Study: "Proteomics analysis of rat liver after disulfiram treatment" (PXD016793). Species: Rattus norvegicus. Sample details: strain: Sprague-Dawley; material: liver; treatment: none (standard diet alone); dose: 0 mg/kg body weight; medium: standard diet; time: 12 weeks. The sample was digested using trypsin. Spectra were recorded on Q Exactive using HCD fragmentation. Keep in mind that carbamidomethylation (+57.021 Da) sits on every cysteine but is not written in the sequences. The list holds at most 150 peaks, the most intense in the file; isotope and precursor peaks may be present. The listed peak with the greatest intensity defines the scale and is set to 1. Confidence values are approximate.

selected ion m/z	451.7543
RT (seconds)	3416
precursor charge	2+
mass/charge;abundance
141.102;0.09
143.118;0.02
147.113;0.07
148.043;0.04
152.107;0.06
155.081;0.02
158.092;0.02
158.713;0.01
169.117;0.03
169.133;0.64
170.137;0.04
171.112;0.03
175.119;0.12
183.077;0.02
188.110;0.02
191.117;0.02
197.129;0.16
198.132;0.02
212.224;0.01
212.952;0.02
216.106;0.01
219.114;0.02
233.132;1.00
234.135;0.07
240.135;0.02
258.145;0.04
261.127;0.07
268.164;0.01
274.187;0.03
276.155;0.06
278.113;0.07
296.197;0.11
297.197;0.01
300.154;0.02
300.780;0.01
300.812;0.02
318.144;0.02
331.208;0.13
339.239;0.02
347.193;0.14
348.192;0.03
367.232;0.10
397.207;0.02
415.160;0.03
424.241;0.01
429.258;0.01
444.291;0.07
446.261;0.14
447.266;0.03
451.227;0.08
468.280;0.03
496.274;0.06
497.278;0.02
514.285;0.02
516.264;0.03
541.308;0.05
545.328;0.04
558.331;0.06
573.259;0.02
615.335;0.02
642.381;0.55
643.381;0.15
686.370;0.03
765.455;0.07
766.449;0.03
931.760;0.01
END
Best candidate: M[Oxidation]IPVVAEK - high, 99%
Molecular formula: C40H71N9O12S | Share of listed intensity explained: 58% | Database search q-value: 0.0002 | Source protein: Carboxylesterase 1D (Ces1d, P16303) | Location: 393-400 | Taxon: Rattus norvegicus | Order not shown by the fragments: M1-I2
Fragment annotation: 143.118 = internal VA-CO; 147.113 = y(1)+; 171.112 = internal VA; 197.129 = b(2)-CH4SO+; 198.132 = b(2)-CH4SO+ isotope; 233.132 = a(2)+; 234.135 = a(2)+ isotope; 258.145 = y(2)-H2O+; 261.127 = b(2)+; 276.155 = y(2)+; 296.197 = internal PVV; 297.197 = internal PVV isotope; 300.154 = internal VAE; 347.193 = y(3)+; 367.232 = internal PVVA; 446.261 = y(4)+; 447.266 = y(4)+ isotope; 496.274 = internal PVVAE; 497.278 = internal PVVAE isotope; 545.328 = y(5)+; 642.381 = y(6)+; 643.381 = y(6)+ isotope